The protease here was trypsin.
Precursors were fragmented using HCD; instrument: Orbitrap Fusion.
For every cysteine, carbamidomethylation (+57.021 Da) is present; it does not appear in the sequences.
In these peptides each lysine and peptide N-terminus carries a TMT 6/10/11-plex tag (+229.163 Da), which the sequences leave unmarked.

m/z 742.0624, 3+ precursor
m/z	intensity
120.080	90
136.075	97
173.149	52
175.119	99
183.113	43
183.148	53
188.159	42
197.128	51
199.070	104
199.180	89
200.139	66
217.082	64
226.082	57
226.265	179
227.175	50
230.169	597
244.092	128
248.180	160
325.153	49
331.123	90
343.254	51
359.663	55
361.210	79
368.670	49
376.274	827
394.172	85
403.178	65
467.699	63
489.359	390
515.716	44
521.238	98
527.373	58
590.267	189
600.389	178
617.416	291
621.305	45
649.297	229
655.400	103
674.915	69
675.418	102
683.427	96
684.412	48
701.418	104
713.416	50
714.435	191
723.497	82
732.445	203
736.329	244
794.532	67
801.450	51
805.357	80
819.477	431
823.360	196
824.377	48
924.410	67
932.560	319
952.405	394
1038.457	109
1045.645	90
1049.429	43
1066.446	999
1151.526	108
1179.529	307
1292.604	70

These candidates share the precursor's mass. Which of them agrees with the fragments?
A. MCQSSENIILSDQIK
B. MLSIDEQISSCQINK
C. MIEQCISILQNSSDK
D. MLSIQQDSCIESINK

A fits best. Counting the matched b and y ions gives 16 for A, 2 for B, 2 for C and 5 for D.

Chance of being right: 0.99
Interpreted peaks: 199.070 internal SE-H2O | 199.180 internal II-CO | 217.082 internal SE | 226.082 internal EN-H2O | 227.175 internal II | 230.169 whole tag | 244.092 internal EN | 331.123 internal SEN | 361.210 b1 | 376.274 y1 | 489.359 y2 | 521.238 b2 | 600.389 y3-NH3 | 617.416 y3 | 621.305 a3 | 649.297 b3 | 714.435 y4-H2O | 732.445 y4 | 736.329 b4 | 805.357 b5-H2O | 819.477 y5 | 823.360 b5 | 924.410 a6 | 932.560 y6 | 952.405 b6 | 1038.457 a7 | 1045.645 y7 | 1049.429 b7-NH3 | 1066.446 b7 | 1179.529 b8 | 1292.604 b9